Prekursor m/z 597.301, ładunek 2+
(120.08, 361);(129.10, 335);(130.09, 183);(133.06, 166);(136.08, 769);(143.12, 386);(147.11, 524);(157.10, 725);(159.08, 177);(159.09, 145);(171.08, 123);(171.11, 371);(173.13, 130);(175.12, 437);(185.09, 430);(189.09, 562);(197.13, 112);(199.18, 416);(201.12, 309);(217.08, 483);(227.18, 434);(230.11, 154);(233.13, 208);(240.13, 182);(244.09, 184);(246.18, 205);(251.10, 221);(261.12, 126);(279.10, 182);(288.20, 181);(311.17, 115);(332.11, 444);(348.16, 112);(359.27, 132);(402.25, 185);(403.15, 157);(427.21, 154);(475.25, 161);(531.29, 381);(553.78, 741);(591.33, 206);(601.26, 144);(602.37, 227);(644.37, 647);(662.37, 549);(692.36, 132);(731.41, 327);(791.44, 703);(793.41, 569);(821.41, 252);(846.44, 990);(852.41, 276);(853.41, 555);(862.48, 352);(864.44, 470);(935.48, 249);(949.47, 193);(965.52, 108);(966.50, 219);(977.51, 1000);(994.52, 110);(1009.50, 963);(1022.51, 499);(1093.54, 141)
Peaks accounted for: 120.08 [Imm-F], 175.12 [y1], 189.09 [a2], 217.08 [b2], 288.20 [y2], 332.11 [b3], 402.25 [y3], 403.15 [b4], 531.29 [y4], 553.78 [y9++], 644.37 [y5], 791.44 [y6], 862.48 [y7], 977.51 [y8]
Ranked matches:
* SEDAFIENLR 90%
PTMs: none; Calculated monoisotopic mass: 1192.5724 Da; Share of listed intensity explained: 31%; Bonds covered: 9 of 9; Precursor neutral mass: 1192.587 Da

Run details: Digest: trypsin. Mass spectrometer: Orbitrap Fusion Lumos.